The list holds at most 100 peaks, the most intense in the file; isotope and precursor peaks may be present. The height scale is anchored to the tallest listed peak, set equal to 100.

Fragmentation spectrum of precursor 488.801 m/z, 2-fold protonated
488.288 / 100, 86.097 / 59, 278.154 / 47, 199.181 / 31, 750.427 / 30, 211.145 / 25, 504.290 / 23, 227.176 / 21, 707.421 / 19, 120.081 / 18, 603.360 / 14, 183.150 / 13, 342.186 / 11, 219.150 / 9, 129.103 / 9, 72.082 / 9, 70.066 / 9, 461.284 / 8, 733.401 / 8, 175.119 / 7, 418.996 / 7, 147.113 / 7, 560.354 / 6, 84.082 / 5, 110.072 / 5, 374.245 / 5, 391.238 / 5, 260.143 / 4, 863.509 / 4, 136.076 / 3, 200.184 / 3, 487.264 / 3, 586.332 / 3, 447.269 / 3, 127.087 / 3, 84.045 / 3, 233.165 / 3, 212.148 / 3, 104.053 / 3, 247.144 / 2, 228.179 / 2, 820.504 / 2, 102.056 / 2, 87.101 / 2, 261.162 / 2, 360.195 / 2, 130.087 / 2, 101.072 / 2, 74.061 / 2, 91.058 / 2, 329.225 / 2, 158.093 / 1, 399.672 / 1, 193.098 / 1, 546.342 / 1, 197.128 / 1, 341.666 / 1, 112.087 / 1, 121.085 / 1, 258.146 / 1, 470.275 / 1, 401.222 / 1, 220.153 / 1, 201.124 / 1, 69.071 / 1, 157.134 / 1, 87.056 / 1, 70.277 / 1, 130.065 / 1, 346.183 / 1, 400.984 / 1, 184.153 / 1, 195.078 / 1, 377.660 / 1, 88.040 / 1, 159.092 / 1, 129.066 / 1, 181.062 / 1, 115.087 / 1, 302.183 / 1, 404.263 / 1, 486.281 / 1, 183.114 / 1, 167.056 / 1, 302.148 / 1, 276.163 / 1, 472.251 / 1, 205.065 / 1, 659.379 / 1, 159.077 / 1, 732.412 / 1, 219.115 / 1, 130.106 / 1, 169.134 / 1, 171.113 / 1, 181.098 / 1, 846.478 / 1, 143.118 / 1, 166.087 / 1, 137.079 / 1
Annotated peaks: imm. V 72.082, imm. T 74.061, imm. L/I 86.097, imm. L/I 13C 87.101, imm. R-17 112.087, imm. F 120.081, imm. F 13C 121.085, y1-17 158.093, int. GT 159.077, y1 175.119, a2 199.181, a2 13C 200.184, int. FV-28 219.150, int. FV-28 13C 220.153, b2 227.176, b2 13C 228.179, int. LF-28 233.165, int. FV 247.144, int. VGT 258.146, int. LF 261.162, y5(2+) 302.183, b3 374.245, y3 447.269, y4-18 486.281, y4 504.290, y5-17 586.332, y5 603.360, y6-18 732.412, y6-17 733.401, y6 750.427, y7-17 846.478, y7 863.509
Possible sequences:
1) ILFVGTK[Carbamyl]R | good
Elemental formula: C45H77N13O11; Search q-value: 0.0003; From protein: Small ribosomal subunit protein uS2 (rpsB, A0A176X538); Protein positions: 67-74; Measured neutral mass: 975.587 Da

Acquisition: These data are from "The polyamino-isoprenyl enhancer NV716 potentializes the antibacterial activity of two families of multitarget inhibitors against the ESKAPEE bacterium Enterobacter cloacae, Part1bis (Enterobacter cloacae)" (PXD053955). Organism: Enterobacter cloacae. Protein cleavage by trypsin. The mass spectrometer used for acquisition was Q Exactive Plus. Fragments with a clear isotope pattern were recalculated as singly charged ions.